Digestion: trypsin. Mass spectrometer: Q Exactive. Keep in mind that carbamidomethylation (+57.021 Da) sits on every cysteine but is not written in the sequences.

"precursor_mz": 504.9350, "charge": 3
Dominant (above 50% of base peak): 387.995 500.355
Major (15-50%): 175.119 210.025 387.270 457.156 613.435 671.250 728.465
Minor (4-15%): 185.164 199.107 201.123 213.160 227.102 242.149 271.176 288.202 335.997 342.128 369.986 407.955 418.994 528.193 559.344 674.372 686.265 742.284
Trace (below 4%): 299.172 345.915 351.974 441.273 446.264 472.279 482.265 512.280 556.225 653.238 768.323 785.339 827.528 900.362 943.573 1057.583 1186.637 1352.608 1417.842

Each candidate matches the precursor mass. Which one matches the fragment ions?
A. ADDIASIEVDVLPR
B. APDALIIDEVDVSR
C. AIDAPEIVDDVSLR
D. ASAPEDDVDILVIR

Choose D, ASAPEDDVDILVIR.

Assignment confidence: high, 99%
Interpreted peaks:
  500.355 y4
  387.270 y3
  457.156 int(PEDD)
  728.465 y6
  175.119 y1
  613.435 y5
  671.250 int(PEDDVD)
  342.128 int(PED)
  288.202 y2
  271.176 y2-17
  686.265 b7
  556.225 int(PEDDV)
  1057.583 y9
  1186.637 y10
  900.362 b9
  785.339 b8
  827.528 y7
  441.273 int(VDIL)